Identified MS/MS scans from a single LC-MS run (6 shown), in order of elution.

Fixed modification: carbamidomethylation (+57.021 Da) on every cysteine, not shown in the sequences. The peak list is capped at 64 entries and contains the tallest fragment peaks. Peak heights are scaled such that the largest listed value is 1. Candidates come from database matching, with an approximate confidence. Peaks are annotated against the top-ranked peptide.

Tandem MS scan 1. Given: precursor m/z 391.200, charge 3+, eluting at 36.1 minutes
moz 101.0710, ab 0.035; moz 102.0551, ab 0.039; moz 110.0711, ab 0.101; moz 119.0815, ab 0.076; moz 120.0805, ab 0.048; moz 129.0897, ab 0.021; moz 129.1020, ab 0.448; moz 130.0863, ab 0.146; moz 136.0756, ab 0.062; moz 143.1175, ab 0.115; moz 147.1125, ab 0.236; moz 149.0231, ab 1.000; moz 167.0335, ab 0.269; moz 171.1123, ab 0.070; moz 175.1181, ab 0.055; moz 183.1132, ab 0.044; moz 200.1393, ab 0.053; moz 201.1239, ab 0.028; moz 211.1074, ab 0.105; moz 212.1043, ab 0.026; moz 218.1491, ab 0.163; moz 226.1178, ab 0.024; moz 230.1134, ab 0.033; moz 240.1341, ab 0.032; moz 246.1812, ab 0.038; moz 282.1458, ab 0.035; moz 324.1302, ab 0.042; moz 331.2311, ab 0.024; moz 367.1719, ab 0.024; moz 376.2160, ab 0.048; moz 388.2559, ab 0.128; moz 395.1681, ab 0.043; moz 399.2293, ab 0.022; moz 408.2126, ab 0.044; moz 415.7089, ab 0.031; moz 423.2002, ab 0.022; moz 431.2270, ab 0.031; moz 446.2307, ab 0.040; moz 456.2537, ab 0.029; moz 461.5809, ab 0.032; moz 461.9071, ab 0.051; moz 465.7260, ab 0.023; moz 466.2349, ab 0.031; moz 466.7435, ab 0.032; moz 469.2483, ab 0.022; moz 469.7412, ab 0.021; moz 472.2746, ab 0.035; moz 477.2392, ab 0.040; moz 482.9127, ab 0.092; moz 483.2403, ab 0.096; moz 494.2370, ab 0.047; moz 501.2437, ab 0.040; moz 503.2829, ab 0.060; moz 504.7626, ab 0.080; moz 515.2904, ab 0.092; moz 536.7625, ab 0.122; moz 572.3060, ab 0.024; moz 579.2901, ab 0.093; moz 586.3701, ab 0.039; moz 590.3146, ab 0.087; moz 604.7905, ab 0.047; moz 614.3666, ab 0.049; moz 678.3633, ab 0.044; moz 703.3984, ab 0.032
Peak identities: [(175.1181, "y1"), (579.2901, "y5"), (678.3633, "y6"), (408.2126, "y7++"), (465.7260, "y8++"), (501.2437, "y9++"), (536.7625, "y10++"), (171.1123, "b2"), (494.2370, "b5"), (515.2904, "y5-CH4SO"), (376.2160, "y7-CH4SO++"), (469.2483, "y9-CH4SO++"), (504.7626, "y10-CH4SO++"), (143.1175, "a2"), (110.0711, "immonium H")]
Suggested sequence: VAADHVASVM(ox)R
Confidence: 90%
Calculated mass: 1170.5815 Da; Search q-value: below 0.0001; Protein's organism: Bacteroides intestinalis; Measured neutral mass: 1170.578 Da; Order taken from the database: A7-M10

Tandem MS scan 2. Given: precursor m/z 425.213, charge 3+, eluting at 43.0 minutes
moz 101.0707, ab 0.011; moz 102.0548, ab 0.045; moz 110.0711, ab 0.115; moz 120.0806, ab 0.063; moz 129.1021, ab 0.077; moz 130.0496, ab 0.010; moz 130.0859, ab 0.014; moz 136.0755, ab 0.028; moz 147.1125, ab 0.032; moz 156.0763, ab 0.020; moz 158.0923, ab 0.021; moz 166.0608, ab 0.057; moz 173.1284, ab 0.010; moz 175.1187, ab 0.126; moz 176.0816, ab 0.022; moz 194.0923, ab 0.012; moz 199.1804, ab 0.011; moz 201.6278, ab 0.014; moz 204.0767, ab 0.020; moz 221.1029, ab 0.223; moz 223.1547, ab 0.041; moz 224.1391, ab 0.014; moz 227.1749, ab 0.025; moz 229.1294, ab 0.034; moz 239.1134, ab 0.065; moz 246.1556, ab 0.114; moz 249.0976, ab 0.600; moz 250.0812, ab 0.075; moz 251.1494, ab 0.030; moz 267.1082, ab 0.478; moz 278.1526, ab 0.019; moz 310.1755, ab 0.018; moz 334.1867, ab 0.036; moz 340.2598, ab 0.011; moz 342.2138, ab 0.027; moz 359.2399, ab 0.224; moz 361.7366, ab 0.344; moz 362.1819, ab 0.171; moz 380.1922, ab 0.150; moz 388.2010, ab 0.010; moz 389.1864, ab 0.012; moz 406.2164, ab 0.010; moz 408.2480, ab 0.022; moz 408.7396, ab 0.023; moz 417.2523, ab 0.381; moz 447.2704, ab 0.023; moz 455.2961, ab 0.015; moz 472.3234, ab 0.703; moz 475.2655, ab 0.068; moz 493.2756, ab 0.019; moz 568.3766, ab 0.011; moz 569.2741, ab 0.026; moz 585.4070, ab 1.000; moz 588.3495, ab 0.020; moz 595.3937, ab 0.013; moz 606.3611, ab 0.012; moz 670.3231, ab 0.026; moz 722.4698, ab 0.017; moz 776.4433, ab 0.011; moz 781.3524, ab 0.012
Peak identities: [(147.1125, "y1"), (278.1526, "y2"), (569.2741, "y4"), (670.3231, "y5"), (475.2655, "b5"), (129.1021, "y1-H2O"), (130.0859, "y1-NH3"), (388.2010, "y3-H2O"), (389.1864, "y3-NH3"), (781.3524, "y6-H2O"), (120.0806, "b3-H2O++"), (229.1294, "b5-H2O++"), (447.2704, "a5"), (101.0707, "immonium Q"), (102.0548, "immonium E"), (136.0755, "immonium Y")]
Suggested sequence: AKGAFETYQMK
Confidence: 90%
Calculated mass: 1272.6173 Da; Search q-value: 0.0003; Measured neutral mass: 1272.617 Da; Order taken from the database: A1-F5, Y8-Q9

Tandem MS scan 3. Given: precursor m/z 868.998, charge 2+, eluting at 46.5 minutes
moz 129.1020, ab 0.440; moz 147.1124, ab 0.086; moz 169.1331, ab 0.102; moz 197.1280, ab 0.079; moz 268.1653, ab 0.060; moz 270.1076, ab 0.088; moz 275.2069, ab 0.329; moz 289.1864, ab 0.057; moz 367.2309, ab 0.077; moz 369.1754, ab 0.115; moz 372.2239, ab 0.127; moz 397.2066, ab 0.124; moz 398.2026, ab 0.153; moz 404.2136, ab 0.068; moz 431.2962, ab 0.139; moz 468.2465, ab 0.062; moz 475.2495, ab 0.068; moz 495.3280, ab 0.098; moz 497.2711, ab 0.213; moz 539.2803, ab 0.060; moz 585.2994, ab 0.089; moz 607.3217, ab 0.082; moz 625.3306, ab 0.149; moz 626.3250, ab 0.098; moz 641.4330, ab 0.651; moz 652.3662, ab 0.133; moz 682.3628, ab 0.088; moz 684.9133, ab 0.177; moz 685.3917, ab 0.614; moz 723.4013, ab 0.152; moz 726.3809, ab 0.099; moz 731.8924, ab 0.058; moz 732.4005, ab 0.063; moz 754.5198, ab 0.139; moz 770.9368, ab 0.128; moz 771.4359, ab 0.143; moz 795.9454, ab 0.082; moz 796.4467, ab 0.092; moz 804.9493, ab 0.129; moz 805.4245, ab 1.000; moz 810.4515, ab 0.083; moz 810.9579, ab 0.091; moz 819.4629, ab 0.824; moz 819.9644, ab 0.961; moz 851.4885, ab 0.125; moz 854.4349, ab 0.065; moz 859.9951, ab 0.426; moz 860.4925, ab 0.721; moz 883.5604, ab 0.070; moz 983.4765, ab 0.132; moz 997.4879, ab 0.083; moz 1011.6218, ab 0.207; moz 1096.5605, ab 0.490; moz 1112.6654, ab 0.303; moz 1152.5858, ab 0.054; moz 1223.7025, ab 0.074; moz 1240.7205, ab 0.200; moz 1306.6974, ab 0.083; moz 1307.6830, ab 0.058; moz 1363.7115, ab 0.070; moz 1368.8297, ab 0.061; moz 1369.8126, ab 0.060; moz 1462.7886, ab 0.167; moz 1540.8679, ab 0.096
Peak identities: [(147.1124, "y1"), (275.2069, "y2"), (431.2962, "y4"), (641.4330, "y6"), (754.5198, "y7"), (883.5604, "y8"), (1011.6218, "y10"), (1112.6654, "y11"), (1240.7205, "y12"), (1368.8297, "y13"), (684.9133, "y13++"), (1540.8679, "y15"), (770.9368, "y15++"), (819.4629, "y16++"), (197.1280, "b2"), (369.1754, "b4"), (497.2711, "b5"), (625.3306, "b6"), (726.3809, "b7"), (854.4349, "b9"), (983.4765, "b10"), (1096.5605, "b11"), (1306.6974, "b13"), (1363.7115, "b14"), (682.3628, "b14++"), (1462.7886, "b15"), (731.8924, "b15++"), (795.9454, "b16++"), (129.1020, "y1-H2O"), (1223.7025, "y12-NH3"), (810.4515, "y16-H2O++"), (607.3217, "b6-H2O"), (169.1331, "a2"), (859.9951, "p-H2O++"), (268.1653, "int. PLG"), (270.1076, "int. PGD"), (367.2309, "int. PLGV"), (398.2026, "int. PGDK"), (495.3280, "int. PLGVK"), (732.4005, "b15++ 13C"), (771.4359, "y15++ 13C"), (796.4467, "b16++ 13C"), (810.9579, "y16-H2O++ 13C"), (819.9644, "y16++ 13C"), (860.4925, "p-H2O++ 13C")]
Suggested sequence: VPGDKQTGAEIPLGVKK
Confidence: 99%
Calculated mass: 1735.9832 Da; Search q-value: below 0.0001; Measured neutral mass: 1735.981 Da; Order taken from the database: G3-D4, G8-A9, P12-L13

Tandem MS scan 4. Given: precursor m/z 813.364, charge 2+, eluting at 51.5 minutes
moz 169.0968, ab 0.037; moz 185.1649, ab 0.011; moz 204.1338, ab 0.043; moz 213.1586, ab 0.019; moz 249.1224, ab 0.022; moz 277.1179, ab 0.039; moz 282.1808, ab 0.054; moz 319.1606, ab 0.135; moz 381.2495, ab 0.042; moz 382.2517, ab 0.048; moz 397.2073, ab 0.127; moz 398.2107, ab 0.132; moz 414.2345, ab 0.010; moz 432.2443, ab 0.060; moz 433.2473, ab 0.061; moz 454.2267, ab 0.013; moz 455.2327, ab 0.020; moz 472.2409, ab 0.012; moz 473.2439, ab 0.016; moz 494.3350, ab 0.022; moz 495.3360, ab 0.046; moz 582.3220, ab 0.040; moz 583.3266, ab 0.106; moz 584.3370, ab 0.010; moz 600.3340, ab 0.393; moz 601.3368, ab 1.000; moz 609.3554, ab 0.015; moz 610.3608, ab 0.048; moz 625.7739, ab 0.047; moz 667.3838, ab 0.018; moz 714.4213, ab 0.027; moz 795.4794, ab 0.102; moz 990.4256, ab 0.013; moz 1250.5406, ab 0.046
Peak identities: [(990.4256, "y8"), (1250.5406, "y10"), (625.7739, "y10++"), (277.1179, "b2"), (455.2327, "b4-H2O"), (249.1224, "a2")]
Suggested sequence: EFVPYYDQHNADK
Confidence: 90%
Calculated mass: 1624.7158 Da; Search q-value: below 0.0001; Measured neutral mass: 1624.713 Da; Order taken from the database: E1-F2, P4-Y5, Y6-K13

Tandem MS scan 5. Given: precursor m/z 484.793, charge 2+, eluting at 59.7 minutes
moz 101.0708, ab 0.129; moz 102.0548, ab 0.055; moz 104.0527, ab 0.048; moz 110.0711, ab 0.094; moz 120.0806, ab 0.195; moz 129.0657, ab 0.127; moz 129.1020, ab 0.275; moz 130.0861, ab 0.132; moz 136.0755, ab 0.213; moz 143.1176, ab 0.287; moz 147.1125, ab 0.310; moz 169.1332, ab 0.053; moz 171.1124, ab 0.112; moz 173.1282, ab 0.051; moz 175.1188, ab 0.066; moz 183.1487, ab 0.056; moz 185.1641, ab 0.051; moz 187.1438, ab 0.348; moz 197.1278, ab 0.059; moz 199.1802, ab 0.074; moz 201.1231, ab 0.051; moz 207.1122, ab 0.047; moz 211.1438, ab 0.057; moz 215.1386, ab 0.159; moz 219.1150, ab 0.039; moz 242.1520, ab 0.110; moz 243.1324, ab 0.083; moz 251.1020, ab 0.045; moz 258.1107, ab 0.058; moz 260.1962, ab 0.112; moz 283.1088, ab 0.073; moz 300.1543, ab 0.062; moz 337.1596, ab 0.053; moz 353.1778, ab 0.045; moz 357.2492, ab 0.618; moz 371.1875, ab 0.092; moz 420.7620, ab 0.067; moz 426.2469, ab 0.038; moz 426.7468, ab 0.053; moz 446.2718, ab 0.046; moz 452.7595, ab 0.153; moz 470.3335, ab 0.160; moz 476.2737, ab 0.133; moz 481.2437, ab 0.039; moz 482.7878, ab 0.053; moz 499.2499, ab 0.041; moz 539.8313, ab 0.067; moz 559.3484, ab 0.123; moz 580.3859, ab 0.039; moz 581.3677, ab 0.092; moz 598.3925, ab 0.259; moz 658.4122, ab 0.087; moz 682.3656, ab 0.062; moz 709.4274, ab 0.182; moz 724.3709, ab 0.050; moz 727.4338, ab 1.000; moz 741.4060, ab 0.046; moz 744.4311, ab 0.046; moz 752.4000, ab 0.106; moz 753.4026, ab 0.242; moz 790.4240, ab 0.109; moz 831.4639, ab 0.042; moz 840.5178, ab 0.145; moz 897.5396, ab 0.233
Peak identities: [(147.1125, "y1"), (260.1962, "y2"), (357.2492, "y3"), (470.3335, "y4"), (598.3925, "y5"), (727.4338, "y6"), (840.5178, "y7"), (420.7620, "y7++"), (897.5396, "y8"), (129.0657, "b2"), (242.1520, "b3"), (499.2499, "b5"), (129.1020, "y1-H2O"), (130.0861, "y1-NH3"), (581.3677, "y5-NH3"), (709.4274, "y6-H2O"), (353.1778, "b4-H2O"), (481.2437, "b5-H2O"), (101.0708, "a2"), (476.2737, "p-NH3++"), (143.1176, "int. GI-CO"), (171.1124, "int. GI"), (183.1487, "int. LP-CO"), (211.1438, "int. LP"), (215.1386, "int. IE-CO"), (243.1324, "int. IE"), (300.1543, "int. GIE"), (102.0548, "immonium E")]
Suggested sequence: AGIEQLPLK
Confidence: 99%
Calculated mass: 967.5702 Da; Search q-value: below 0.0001; Measured neutral mass: 967.571 Da; Order taken from the database: none

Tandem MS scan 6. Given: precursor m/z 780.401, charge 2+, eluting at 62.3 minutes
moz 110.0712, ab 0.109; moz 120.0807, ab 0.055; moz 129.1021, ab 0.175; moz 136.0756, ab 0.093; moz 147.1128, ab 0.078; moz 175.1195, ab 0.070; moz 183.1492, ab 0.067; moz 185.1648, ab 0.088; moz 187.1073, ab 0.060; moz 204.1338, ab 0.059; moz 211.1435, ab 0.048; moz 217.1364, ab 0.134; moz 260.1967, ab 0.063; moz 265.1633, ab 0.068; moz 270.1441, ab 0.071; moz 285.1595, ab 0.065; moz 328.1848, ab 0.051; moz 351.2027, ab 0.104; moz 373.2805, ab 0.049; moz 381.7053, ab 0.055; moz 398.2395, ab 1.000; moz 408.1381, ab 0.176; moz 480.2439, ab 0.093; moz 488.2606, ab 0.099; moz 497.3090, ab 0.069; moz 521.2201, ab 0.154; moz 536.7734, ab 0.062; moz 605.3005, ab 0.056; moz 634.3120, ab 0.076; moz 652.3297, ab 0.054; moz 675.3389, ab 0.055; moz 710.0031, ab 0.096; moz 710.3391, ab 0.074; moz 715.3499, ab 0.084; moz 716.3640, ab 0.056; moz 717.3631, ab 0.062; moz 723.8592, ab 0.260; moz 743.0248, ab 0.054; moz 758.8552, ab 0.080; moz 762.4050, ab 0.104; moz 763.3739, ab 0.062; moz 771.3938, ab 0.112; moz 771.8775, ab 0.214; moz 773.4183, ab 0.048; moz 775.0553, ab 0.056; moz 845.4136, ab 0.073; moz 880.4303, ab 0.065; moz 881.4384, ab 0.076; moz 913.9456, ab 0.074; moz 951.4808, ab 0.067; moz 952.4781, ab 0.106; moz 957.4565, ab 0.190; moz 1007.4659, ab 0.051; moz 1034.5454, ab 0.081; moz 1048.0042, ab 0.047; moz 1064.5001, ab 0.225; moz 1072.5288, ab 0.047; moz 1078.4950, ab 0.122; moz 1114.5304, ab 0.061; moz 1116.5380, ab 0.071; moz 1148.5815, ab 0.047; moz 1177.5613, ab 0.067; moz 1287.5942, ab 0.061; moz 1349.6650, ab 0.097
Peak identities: [(147.1128, "y1"), (204.1338, "y2"), (351.2027, "y3"), (488.2606, "y4"), (773.4183, "y7"), (1034.5454, "y10"), (1148.5815, "y11"), (1349.6650, "y13"), (675.3389, "y13++"), (723.8592, "y14++"), (211.1435, "b2"), (1072.5288, "b11"), (605.3005, "b12++"), (129.1021, "y1-H2O"), (187.1073, "y2-NH3"), (715.3499, "y14-NH3++"), (183.1492, "a2"), (771.3938, "p-H2O++"), (771.8775, "p-NH3++"), (110.0712, "immonium H"), (120.0807, "immonium F")]
Suggested sequence: LPSNNGGFTAIHFGK
Confidence: 99%
Calculated mass: 1558.7892 Da; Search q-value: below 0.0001; Measured neutral mass: 1558.787 Da; Order taken from the database: S3-N4, G6-F8, T9-I11

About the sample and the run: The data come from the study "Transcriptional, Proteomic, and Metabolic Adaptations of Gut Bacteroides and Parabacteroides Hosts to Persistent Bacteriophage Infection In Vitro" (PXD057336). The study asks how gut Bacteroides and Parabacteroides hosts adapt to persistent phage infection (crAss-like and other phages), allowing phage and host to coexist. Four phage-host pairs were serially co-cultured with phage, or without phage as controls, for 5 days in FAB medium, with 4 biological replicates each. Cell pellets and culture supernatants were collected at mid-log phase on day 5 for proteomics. Proteins were cut into peptides with trypsin. The spectra come from Orbitrap Exploris 480, and fragmentation was by HCD.